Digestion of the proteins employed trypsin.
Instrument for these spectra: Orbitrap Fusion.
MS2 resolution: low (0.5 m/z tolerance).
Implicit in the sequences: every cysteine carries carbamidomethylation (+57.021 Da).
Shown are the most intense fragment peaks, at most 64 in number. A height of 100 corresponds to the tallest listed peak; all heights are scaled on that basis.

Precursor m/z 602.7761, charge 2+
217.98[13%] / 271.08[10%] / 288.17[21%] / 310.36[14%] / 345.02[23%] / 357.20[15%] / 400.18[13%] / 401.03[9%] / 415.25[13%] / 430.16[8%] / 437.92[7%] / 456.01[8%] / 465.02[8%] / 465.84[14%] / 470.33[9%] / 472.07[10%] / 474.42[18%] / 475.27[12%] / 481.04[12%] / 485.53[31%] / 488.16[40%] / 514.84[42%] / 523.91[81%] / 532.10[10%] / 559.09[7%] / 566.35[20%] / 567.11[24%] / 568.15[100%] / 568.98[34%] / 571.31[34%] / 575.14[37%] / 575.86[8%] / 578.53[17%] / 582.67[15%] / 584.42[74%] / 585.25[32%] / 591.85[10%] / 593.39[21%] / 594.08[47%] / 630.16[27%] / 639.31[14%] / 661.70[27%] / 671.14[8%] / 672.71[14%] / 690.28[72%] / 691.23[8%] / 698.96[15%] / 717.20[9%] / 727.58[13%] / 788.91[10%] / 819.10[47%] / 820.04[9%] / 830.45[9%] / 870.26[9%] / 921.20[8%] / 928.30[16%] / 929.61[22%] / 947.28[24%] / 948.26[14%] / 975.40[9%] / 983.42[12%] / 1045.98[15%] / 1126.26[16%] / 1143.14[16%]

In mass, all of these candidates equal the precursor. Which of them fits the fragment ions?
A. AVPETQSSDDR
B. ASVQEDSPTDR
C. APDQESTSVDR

Result: B, ASVQEDSPTDR.

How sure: 0.99
Ion assignments: y4 488.16 | y5 +S 575.14 | y5(2+) 288.17 | y6 +D 690.28 | y7 +E 819.10 | y8 +Q 947.28 | y9(2+) +V 523.91 | y10(2+) +S 567.11 | b6 630.16 | b7 +S 717.20 | precursor-18(2+) 594.08 | y6 M+1 691.23 | y7 M+1 820.04 | y8 M+1 948.26